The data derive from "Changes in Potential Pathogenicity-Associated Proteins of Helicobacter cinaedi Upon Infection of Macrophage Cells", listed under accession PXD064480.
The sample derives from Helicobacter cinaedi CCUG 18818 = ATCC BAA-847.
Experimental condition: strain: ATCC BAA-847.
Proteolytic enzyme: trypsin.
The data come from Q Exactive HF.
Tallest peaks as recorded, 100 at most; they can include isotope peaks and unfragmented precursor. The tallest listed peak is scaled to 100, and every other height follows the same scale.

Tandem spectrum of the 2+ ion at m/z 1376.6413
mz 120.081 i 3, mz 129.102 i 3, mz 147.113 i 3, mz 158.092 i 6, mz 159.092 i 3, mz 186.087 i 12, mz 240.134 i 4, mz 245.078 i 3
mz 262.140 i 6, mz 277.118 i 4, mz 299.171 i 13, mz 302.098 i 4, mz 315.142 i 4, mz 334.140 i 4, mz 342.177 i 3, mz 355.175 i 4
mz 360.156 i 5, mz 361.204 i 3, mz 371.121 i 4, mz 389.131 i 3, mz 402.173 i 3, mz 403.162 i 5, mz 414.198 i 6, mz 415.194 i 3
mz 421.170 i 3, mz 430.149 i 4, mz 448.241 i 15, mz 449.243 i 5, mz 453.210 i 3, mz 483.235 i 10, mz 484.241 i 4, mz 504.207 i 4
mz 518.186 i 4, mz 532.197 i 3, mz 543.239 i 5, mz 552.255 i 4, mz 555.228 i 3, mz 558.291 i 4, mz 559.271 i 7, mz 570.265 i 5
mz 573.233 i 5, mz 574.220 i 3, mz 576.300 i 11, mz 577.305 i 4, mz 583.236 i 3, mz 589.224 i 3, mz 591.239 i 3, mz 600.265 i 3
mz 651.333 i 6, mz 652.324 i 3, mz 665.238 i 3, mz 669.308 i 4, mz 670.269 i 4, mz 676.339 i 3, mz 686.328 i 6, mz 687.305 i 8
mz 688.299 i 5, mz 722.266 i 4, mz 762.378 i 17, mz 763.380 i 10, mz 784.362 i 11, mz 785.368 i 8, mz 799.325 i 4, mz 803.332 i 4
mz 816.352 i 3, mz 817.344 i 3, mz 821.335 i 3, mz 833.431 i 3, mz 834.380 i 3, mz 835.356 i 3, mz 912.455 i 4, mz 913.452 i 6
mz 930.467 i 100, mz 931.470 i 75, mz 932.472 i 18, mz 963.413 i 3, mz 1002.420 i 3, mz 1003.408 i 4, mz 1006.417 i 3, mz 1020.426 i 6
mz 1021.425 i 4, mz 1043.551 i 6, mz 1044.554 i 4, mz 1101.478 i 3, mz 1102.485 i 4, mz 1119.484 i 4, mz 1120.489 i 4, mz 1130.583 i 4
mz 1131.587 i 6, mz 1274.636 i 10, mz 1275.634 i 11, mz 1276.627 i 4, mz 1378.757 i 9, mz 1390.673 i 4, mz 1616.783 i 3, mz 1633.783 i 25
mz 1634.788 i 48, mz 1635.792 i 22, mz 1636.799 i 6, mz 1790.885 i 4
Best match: NAIDEGSFEGVPFDGSSIPAWQSVDK
Estimated confidence: 0.99
Mods: none
Matched intensity: 77%
Source protein: Glutamine synthetase (glnA, A0ABN0BC61)
Protein positions: 58-83
Precursor neutral mass: 2751.268 Da
Peaks accounted for: 120.081 imm(F), 129.102 y_1-H2O, 147.113 y_1, 158.092 a_2, 159.092 imm(W), 186.087 b_2, 245.078 int(DE), 262.140 y_2, 277.118 int(FE), 299.171 b_3, 302.098 int(DEG), 315.142 int(WQ), 334.140 int(FEG), 355.175 int(PAW), 360.156 int(PFD), 361.204 y_3, 389.131 int(DEGS), 414.198 b_4, 421.170 int(EGSF), 448.241 y_4, 449.243 y_4 iso1, 483.235 int(PAWQ), 484.241 int(PAWQ) iso1, 504.207 int(PFDGS), 543.239 b_5, 558.291 y_5-H2O, 559.271 y_5-NH3, 570.265 int(PAWQS), 576.300 y_5, 577.305 y_5 iso1, 583.236 b_6-NH3, 591.239 int(PFDGSS), 600.265 b_6, 670.269 b_7-NH3, 686.328 y_13-H2O^2, 762.378 y_6, 763.380 y_6 iso1, 816.352 b_8-H2O, 817.344 b_8-NH3, 912.455 y_8-H2O, 930.467 y_8, 931.470 y_8 iso1, 932.472 y_8 iso2, 963.413 b_9, 1002.420 b_10-H2O, 1003.408 b_10-NH3, 1020.426 b_10, 1021.425 b_10 iso1, 1043.551 y_9, 1044.554 y_9 iso1, 1101.478 b_11-H2O, 1130.583 y_10, 1274.636 y_12, 1275.634 y_12 iso1, 1276.627 y_12 iso2, 1633.783 y_15, 1634.788 y_15 iso1, 1635.792 y_15 iso2, 1636.799 y_15 iso3